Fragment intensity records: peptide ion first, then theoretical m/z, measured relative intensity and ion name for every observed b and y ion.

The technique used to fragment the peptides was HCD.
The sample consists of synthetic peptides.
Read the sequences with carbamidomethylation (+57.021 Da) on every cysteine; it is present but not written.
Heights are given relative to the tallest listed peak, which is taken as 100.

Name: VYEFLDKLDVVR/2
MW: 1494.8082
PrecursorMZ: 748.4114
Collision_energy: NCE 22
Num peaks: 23
175.12 28 y1
263.14 43 b2
274.19 7 y2
373.26 57 y3
392.18 45 b3
488.28 25 y4
539.25 22 b4
552.82 81 y9^2
601.37 35 y5
617.35 100 y10^2
652.33 23 b5
698.88 58 y11^2
729.46 72 y6
767.36 38 b6
844.49 68 y7
895.46 8 b7
957.57 39 y8
1008.54 8 b8
1104.64 33 y9
1123.57 33 b9
1222.64 6 b10
1233.68 29 y10
1321.70 13 b11

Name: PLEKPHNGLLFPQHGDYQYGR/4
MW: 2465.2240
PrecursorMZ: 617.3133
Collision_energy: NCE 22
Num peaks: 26
211.14 49 b2
340.19 9 b3
351.70 24 b6^2
408.72 35 b7^2
437.23 17 b8^2
493.77 68 b9^2
498.22 42 y8^2
536.96 59 b14^3
550.32 38 b10^2
555.97 28 b15^3
588.95 18 y15^3
594.31 28 b16^3
610.78 62 y10^2
623.85 45 b11^2
666.99 19 y17^3
684.31 33 y11^2
686.33 21 y5
709.69 23 y18^3
736.41 34 b13^2
740.85 40 y12^2
752.70 100 y19^3
790.40 45 y20^3
825.90 29 y14^2
858.37 35 y7
882.93 12 y15^2
995.43 11 y8

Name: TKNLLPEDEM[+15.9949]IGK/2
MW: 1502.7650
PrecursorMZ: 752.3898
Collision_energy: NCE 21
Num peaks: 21
147.11 1 y1
204.13 3 y2
230.15 17 b2
317.22 1 y3
344.19 5 b3
457.28 11 b4
464.25 2 y4
570.36 72 b5
593.30 6 y5
637.82 1 y11^2
701.87 2 y12^2
708.32 3 y6
796.46 1 b7
911.48 6 b8
934.42 100 y8
1047.50 16 y9
1160.59 6 y10
1187.56 1 b10
1274.63 19 y11
1300.65 2 b11
1357.67 1 b12

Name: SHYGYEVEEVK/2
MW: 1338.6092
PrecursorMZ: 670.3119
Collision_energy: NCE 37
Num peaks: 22
147.11 15 y1
225.10 100 b2
246.18 14 y2
369.15 1 b6^2
375.22 5 y3
388.16 18 b3
418.68 1 b7^2
445.18 4 b4
504.27 8 y4
558.27 1 y9^2
603.33 5 y5
608.25 4 b5
626.80 2 y10^2
732.38 2 y6
737.29 8 b6
836.36 4 b7
895.44 1 y7
952.46 6 y8
965.40 4 b8
1094.44 2 b9
1115.53 6 y9
1193.51 1 b10

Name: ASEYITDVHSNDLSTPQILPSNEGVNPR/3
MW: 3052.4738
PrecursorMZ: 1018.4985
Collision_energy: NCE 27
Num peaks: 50
159.08 1 b2
175.12 1 y1
243.15 1 y4^2
272.17 4 y2
288.12 3 b3
386.21 4 y3
451.18 5 b4
485.24 17 y9^2
541.78 6 y10^2
542.30 6 y5
564.27 3 b5
598.33 1 y11^2
662.35 1 y12^2
665.31 1 b6
666.79 2 b12^2
671.35 2 y6
710.88 28 y13^2
723.33 1 b13^2
761.40 3 y14^2
766.85 1 b14^2
780.34 1 b7
785.39 3 y7
817.37 1 b15^2
865.90 1 b16^2
872.42 4 y8
879.41 1 b8
929.93 5 b17^2
969.47 100 y9
986.47 7 b18^2
1016.47 2 b9
1043.01 2 b19^2
1082.56 23 y10
1088.04 1 y20^2
1103.50 1 b10
1137.58 1 y21^2
1195.09 1 y22^2
1195.64 8 y11
1217.54 1 b11
1245.61 1 y23^2
1302.16 1 y24^2
1323.70 2 y12
1332.57 3 b12
1383.69 1 y25^2
1420.75 8 y13
1445.65 6 b13
1532.69 3 b14
1608.83 1 y15
1633.73 9 b15
1858.85 1 b17
1971.93 1 b18

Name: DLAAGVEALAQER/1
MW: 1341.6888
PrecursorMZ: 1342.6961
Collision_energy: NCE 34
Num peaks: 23
175.12 57 y1
229.12 3 b2
300.16 8 b3
304.16 7 y2
371.19 5 b4
428.21 23 b5
432.22 7 y3
503.26 10 y4
527.28 16 b6
616.34 8 y5
656.33 18 b7
687.38 58 y6
727.36 30 b8
816.42 4 y7
840.45 13 b9
911.48 9 b10
915.49 2 y8
972.51 7 y9
1039.54 2 b11
1043.55 5 y10
1114.59 6 y11
1168.58 3 b12
1227.67 100 y12

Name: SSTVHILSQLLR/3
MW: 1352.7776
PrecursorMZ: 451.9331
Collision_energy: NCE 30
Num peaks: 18
175.07 24 b2
175.12 28 y1
201.15 2 y3^2
288.20 25 y2
313.17 1 b6^2
401.29 36 y3
490.31 86 y8^2
512.25 22 b5
529.35 23 y4
539.84 8 y9^2
590.36 23 y10^2
616.38 100 y5
625.33 16 b6
633.88 24 y11^2
729.46 98 y6
738.41 5 b7
842.55 60 y7
979.60 17 y8

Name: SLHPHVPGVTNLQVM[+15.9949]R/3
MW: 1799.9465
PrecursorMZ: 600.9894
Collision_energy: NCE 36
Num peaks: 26
175.12 20 y1
201.12 9 b2
286.65 4 b5^2
322.15 11 y2
336.18 7 b6^2
338.18 66 b3
384.71 2 b7^2
413.22 30 b8^2
421.22 32 y3
435.24 5 b4
462.76 7 b9^2
513.28 2 b10^2
549.28 47 y4
565.80 10 y10^2
570.30 5 b11^2
572.29 71 b5
662.37 30 y5
671.36 100 b6
776.41 27 y6
825.44 26 b8
877.46 26 y7
924.51 12 b9
976.52 3 y8
1033.55 6 y9
1130.60 11 y10
1139.60 6 b11

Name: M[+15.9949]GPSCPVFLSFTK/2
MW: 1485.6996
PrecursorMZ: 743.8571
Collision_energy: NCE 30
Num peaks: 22
147.11 6 y1
205.06 14 b2
248.16 14 y2
302.12 5 b3
389.15 6 b4
395.23 9 y3
469.77 3 y8^2
482.26 26 y4
549.18 7 b5
549.79 4 y9^2
595.34 16 y5
641.83 32 y11^2
670.34 5 y12^2
742.41 23 y6
745.30 3 b7
841.48 6 y7
892.37 3 b8
938.53 100 y8
1098.57 21 y9
1185.60 16 y10
1282.65 16 y11
1339.67 10 y12